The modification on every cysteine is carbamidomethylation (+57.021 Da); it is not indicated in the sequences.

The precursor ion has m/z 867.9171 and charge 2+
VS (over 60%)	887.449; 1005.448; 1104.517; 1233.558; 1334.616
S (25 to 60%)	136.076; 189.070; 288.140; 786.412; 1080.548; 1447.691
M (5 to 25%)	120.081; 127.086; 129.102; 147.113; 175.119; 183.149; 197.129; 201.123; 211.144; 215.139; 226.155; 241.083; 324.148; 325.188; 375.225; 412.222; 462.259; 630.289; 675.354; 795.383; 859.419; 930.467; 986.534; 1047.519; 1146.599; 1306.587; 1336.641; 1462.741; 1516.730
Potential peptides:
#1 MGVLTEVSNEEELER, high
Theoretical neutral mass: 1733.8142 Da | Precursor error: +3.1 ppm | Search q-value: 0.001 | Observed mass: 1733.820 Da
Identified fragments:
1334.616 → y11
1005.448 → y8
1104.517 → y9
1233.558 → y10
288.140 → b3
189.070 → b2
1447.691 → y12
175.119 → y1
215.139 → internal-LT
197.129 → internal-LT-18

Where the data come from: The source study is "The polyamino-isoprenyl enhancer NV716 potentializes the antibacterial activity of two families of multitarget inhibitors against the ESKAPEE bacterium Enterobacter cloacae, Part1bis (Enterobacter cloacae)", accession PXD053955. Taxon: Enterobacter cloacae. Experimental condition: strain: ATCC 23355; material: cell lysate; extract: streptavidin enrichment of click-labelled proteins. The peptides result from digestion with trypsin. The instrument used was Q Exactive Plus. Peaks come from MaxQuant's processed lists, in which most multiply charged fragments are given as 1+.